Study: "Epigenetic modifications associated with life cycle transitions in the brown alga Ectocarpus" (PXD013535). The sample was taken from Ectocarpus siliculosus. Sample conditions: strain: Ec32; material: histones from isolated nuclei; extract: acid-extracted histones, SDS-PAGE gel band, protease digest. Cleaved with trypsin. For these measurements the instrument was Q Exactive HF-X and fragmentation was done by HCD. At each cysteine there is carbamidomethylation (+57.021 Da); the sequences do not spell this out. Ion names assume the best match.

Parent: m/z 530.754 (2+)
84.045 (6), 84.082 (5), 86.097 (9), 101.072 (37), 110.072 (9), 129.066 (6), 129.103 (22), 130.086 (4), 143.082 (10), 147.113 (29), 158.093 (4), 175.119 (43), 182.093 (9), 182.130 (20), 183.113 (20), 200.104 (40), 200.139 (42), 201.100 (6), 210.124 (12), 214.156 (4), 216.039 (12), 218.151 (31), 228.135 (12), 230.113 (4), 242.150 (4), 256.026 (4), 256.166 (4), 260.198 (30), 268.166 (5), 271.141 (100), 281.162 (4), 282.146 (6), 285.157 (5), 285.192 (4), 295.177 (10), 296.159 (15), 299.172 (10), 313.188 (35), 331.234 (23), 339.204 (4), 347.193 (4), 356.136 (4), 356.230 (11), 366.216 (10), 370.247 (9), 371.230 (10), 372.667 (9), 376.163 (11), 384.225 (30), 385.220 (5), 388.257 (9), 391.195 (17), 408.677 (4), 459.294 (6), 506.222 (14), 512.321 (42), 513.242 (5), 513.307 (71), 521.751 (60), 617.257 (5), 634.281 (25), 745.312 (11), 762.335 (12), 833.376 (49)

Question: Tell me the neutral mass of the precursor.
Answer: Using (m/z − 1.00728) × 2, the mass is 1059.493 Da.

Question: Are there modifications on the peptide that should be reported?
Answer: Negative.

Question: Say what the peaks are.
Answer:
175.119: y1 +R
391.195: y3 +SE
506.222: y4 +D
634.281: y5 +Q
762.335: y6 +Q
833.376: y7 +A
228.135: b2 +QV
299.172: b3 +A
158.093: y1-NH3
617.257: y5-NH3
745.312: y6-NH3
372.667: y6-H2O²⁺
408.677: y7-NH3²⁺
210.124: b2-H2O
281.162: b3-H2O
282.146: b3-NH3
101.072: a1
200.139: a2
521.751: parent-H2O²⁺
84.045: imm(E-H2O)

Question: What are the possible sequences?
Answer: QVAQQDSER - 99%

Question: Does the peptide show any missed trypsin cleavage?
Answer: None present.